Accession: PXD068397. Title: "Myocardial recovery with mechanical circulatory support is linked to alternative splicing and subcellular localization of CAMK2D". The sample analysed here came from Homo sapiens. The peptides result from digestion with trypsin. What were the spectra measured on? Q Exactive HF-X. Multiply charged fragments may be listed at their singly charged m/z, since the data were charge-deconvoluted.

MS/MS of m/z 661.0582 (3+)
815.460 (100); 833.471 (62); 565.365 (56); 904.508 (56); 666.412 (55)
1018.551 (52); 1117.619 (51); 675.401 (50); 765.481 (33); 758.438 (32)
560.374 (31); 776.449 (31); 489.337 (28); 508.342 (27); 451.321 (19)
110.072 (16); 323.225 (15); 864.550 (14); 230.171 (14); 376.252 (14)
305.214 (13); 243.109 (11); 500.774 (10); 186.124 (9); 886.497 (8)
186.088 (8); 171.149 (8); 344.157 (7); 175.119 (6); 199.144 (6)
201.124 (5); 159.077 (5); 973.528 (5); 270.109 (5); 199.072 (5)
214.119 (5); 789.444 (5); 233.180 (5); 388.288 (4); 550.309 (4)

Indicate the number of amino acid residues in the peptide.
It contains 15 residues.

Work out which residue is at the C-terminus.
K = lysine.

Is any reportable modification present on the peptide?
Yes. Modification entry: a TMTpro tag on the N-terminus and a TMTpro tag on K15.

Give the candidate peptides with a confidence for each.
(+304.21)-AIADTGANVVVTGGK(+304.21) (99%)

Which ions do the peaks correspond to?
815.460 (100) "b6-H2O"; 833.471 (62) "b6"; 565.365 (56) "y3"; 904.508 (56) "b7"; 666.412 (55) "y4"
1018.551 (52) "b8"; 1117.619 (51) "b9"; 675.401 (50) "b4"; 765.481 (33) "y5"; 758.438 (32) "b5-H2O"
560.374 (31) "b3"; 776.449 (31) "b5"; 489.337 (28) "b2"; 508.342 (27) "y2"; 451.321 (19) "y1"
110.072 (16) "?"; 323.225 (15) "?"; 864.550 (14) "y6"; 230.171 (14) "?"; 376.252 (14) "b1"
305.214 (13) "tag ion"; 243.109 (11) "internal-GAN"; 500.774 (10) "?"; 186.124 (9) "internal-NV-CO"; 886.497 (8) "b7-H2O"
186.088 (8) "internal-AN"; 171.149 (8) "internal-VV-CO"; 344.157 (7) "internal-TGAN"; 175.119 (6) "?"; 199.144 (6) "internal-VV"
201.124 (5) "internal-VT"; 159.077 (5) "internal-TG"; 973.528 (5) "?"; 270.109 (5) "?"; 199.072 (5) "?"
214.119 (5) "internal-NV"; 789.444 (5) "?"; 233.180 (5) "?"; 388.288 (4) "?"; 550.309 (4) "?"